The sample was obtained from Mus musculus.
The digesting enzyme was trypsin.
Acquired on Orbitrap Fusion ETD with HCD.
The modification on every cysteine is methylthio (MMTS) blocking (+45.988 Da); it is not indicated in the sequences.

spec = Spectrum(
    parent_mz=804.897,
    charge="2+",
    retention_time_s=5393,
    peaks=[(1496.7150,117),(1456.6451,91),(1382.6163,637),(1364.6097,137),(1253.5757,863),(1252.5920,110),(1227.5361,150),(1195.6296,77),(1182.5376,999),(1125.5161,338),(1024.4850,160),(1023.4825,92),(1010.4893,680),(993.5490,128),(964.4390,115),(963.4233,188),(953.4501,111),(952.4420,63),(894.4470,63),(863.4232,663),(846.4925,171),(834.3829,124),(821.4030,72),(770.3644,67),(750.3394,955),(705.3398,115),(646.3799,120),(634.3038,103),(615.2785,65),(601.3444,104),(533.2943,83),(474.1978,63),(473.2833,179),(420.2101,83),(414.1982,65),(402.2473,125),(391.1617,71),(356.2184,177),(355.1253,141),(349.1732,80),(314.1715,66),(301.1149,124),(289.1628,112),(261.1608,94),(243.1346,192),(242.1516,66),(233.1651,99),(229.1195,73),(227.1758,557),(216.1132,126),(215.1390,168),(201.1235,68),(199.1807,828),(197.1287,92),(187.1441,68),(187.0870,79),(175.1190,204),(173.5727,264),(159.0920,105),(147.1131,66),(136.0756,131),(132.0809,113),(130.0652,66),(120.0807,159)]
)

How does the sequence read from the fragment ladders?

Taking the precursor at m/z 804.897 with its charge of 2+, we get a neutral mass of 1607.779 Da.

The y series goes from the C-terminus, and its starting value is water plus a proton (19.018):
y1 175.1190: +156.1012 = R
y2 289.1628: +114.0438 = N
y3 402.2473: +113.0845 = L/I
y4 473.2833: +71.0360 = A
y5 601.3444: +128.0611 = Q
y6 750.3394: +148.9950 = C(+45.99)
y7 863.4232: +113.0838 = L/I
y8 1010.4893: +147.0661 = F
y9 1125.5161: +115.0268 = D
y10 1182.5376: +57.0215 = G
y11 1253.5757: +71.0381 = A
y12 1382.6163: +129.0406 = E
Last y ion to whole peptide (MH+): 226.17 = possibly L/I + L/I

Reading from the N-terminal end, the b series starts at a proton (1.007):
b2 227.1758: +226.1685 = possibly L/I + L/I
b3 356.2184: +129.0426 = E

These steps get as far as <gap 226.1685>EAGDFLCQALNR, leaving the gaps open. Any L could be I.

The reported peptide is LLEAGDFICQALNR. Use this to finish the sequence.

226.1685: LL, 226.168 by calculation
Whole peptide: calculated 1607.780 Da, measured 1607.779.

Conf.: 99%
Explained peaks:
F immonium 120.0807
y1 175.1190
a2 199.1807
LE-CO internal 215.1390
b2 227.1758
FI-CO internal 233.1651
LE internal 243.1346
FI internal 261.1608
y2 289.1628
LEA internal 314.1715
b3 356.2184
AGDF internal 391.1617
y3 402.2473
y4 473.2833
y5 601.3444
y6 750.3394
y7 863.4232
y8 1010.4893
y9 1125.5161
y10 1182.5376
y11 1253.5757
y12-H2O 1364.6097
y12 1382.6163